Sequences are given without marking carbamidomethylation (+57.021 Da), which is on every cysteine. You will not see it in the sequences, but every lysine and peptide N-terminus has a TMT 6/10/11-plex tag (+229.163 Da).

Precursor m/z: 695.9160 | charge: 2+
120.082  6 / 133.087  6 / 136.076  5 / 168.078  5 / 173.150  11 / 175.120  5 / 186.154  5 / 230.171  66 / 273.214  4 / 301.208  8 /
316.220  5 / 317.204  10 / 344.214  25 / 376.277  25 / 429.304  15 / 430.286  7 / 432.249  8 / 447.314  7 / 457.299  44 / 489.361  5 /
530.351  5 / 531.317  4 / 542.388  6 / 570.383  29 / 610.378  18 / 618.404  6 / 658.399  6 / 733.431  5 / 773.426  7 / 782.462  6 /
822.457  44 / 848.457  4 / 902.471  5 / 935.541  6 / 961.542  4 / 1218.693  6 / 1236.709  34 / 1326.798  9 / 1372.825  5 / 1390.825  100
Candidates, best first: {"SIIDDELK": "strong"}
Mods: only the fixed ones; Calculated monoisotopic mass: 1389.8121 Da; Error: +3.8 ppm; Cleavages seen: 7 of 7; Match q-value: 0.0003; Source protein: DNA-directed RNA polymerase subunit beta (rpoB, Q0K606); Location: 953-960
Labelled peaks: y1 = 376.277; y2 = 489.361; y3 = 618.404; y4 = 733.431; y5 = 848.457; y6 = 961.542; b1 = 317.204; b2 = 430.286; b4 = 658.399; b5 = 773.426; b6 = 902.471; precursor = 1390.825; intact tag = 230.171

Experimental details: Organism of origin: Cupriavidus necator H16. Recorded for this sample: strain: H16; material: cells. Digestion protease: trypsin. Note that the instrument was Q Exactive. Fragments with a clear isotope pattern were recalculated as singly charged ions.